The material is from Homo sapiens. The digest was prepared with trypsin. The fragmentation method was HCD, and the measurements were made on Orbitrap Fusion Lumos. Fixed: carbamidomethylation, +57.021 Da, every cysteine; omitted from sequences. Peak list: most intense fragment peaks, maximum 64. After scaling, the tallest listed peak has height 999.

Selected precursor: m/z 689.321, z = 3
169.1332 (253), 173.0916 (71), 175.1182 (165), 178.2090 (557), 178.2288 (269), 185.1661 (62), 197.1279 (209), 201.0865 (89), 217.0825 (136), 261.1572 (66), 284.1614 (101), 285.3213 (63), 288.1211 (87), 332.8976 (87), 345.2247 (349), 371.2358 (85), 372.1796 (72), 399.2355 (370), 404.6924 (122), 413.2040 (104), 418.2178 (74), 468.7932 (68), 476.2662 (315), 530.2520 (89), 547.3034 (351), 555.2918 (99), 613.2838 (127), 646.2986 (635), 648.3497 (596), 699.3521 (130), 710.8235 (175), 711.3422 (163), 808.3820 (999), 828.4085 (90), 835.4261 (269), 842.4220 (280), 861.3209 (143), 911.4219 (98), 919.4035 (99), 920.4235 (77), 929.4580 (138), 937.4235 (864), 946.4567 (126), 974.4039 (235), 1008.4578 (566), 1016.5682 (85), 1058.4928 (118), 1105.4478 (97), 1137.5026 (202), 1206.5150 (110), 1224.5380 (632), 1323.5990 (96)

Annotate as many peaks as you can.
ion	m/z
VP-28 internal	169.1332
TA internal	173.0916
y1	175.1182
VP internal	197.1279
EA internal	201.0865
SE internal	217.0825
PVS internal	284.1614
SEA internal	288.1211
y3	345.2247
b6^2	372.1796
K[GG]GV internal	399.2355
y7^2	404.6924
b7-17^2	413.2040
y4	476.2662
y5	547.3034
PVSEAE internal	613.2838
b5	646.2986
y6	648.3497
y13^2	710.8235
y7	808.3820
b7	842.4220
y8-18	919.4035
b8	929.4580
y8	937.4235
y9	1008.4578
b9	1058.4928
y10	1137.5026
y11-18	1206.5150
y11	1224.5380
y12	1323.5990

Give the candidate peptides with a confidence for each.
1) SCK[GG]GVPVSEAECTAMGLR | 0.99

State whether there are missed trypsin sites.
There are none.

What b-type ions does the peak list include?
b5, b6, b7, b8 and b9.